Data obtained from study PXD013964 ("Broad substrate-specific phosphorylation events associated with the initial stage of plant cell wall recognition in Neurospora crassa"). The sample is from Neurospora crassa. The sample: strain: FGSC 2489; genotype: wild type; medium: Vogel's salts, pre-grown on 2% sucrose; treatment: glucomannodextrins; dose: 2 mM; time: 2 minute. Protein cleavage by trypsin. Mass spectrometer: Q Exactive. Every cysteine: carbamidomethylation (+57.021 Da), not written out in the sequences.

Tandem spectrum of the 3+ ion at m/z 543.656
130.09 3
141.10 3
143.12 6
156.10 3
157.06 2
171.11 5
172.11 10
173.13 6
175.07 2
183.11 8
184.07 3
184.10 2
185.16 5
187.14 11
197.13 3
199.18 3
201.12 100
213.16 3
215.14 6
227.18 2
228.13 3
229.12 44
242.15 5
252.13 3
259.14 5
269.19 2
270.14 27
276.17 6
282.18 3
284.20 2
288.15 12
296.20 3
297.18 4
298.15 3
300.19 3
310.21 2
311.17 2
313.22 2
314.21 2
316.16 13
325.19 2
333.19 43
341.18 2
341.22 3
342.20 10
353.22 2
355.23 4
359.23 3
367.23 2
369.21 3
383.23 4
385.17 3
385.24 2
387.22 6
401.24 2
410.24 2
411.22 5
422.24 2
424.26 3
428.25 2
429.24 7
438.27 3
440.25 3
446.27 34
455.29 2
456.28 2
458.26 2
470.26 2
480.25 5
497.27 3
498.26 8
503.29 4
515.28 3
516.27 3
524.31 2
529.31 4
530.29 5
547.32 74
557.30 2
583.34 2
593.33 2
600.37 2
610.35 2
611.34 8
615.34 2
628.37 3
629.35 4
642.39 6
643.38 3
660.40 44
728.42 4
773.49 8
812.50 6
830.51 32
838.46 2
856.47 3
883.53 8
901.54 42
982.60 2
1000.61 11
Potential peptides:
- DLISSLVAGLLTIGSR[Methyl], probable, 90%
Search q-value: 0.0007
From protein: Probable ATP-citrate synthase subunit 1 (B14D6.310, Q8X097)
Protein positions: 475-490
Taxon: Neurospora crassa
Neutral mass: 1627.946 Da
Peak assignments:
143.12: int. VA-CO
157.06: int. SS-H2O
171.11: int. VA
172.11: y1-NH3
175.07: int. SS
185.16: int. LV-CO
187.14: int. LT-CO
197.13: int. LT-H2O
199.18: int. LI-CO
201.12: a2
213.16: int. LV
215.14: int. LT
227.18: int. LI
228.13: int. VAG
229.12: b2
242.15: int. AGL
259.14: y2-NH3
270.14: int. ISS-H2O
276.17: y2
282.18: int. SLV-H2O
284.20: int. LVA
288.15: int. ISS
300.19: int. SLV
314.21: a3
316.16: y3-NH3
333.19: y3
341.22: int. LVAG
342.20: b3
355.23: int. AGLL
385.24: int. GLLT
387.22: int. SSLV
401.24: int. LISS
411.22: b4-H2O
446.27: y4
498.26: b5-H2O
516.27: b5
529.31: y5-H2O
530.29: y5-NH3
547.32: y5
611.34: b6-H2O
629.35: b6
642.39: y6-H2O
643.38: y6-NH3
660.40: y6
728.42: b7
773.49: y7
812.50: y8-H2O
830.51: y8
838.46: b9-H2O
856.47: b9
883.53: y9-H2O
901.54: y9
982.60: y10-H2O
1000.61: y10